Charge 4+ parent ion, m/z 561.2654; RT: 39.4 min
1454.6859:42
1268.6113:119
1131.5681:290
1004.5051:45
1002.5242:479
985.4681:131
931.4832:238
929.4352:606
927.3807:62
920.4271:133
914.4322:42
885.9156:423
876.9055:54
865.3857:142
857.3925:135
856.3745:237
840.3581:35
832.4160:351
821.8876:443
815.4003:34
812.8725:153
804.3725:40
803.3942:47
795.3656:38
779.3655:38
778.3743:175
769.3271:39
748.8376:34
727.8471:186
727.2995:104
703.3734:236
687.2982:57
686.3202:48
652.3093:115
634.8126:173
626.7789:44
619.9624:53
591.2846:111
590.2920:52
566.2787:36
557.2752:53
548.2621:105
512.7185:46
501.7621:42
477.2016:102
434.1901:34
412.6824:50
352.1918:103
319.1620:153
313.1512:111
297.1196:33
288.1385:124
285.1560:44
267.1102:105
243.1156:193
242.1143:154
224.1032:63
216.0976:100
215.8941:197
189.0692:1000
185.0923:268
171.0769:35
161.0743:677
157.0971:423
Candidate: GMVPSGASTGEHEAVELRDGDK [very strong]
Mods: none
Elemental formula: C91H148N28O36S
Theoretical neutral mass: 2241.0332 Da
Organism: Streptococcus mutans
Stretches of unproven order: G1-M2, G6-A7, G10-E11, G20-K22
Peak annotations: 157.0971 -> int PS-CO, 161.0743 -> a(2), 185.0923 -> int PS, 189.0692 -> b(2), 216.0976 -> int SGA, 224.1032 -> int PSG-H2O, 242.1143 -> int PSG, 267.1102 -> int EH, 288.1385 -> b(3), 313.1512 -> int PSGA, 319.1620 -> y(3), 352.1918 -> y(6)++, 434.1901 -> y(4), 501.7621 -> y(9)++, 548.2621 -> y(15)+++, 557.2752 -> y(10)-H2O++, 566.2787 -> y(10)++, 590.2920 -> y(5), 619.9624 -> y(18)+++, 634.8126 -> y(11)++, 652.3093 -> y(19)+++, 703.3734 -> y(6), 727.8471 -> y(13)++, 778.3743 -> y(14)++, 812.8725 -> y(15)-H2O++, 815.4003 -> y(7)-NH3, 821.8876 -> y(15)++, 832.4160 -> y(7), 876.9055 -> y(17)-H2O++, 885.9156 -> y(17)++, 920.4271 -> y(18)-H2O++, 929.4352 -> y(18)++, 931.4832 -> y(8), 1002.5242 -> y(9), 1131.5681 -> y(10), 1268.6113 -> y(11), 1454.6859 -> y(13)

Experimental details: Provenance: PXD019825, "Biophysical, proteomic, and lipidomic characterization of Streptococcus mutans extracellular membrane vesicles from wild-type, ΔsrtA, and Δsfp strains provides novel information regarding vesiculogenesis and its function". Sample: Streptococcus mutans serotype C. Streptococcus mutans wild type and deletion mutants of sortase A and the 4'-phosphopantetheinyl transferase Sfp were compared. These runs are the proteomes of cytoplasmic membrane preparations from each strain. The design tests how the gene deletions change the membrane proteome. Digestion of the proteins employed trypsin. Instrument for these spectra: Q Exactive HF.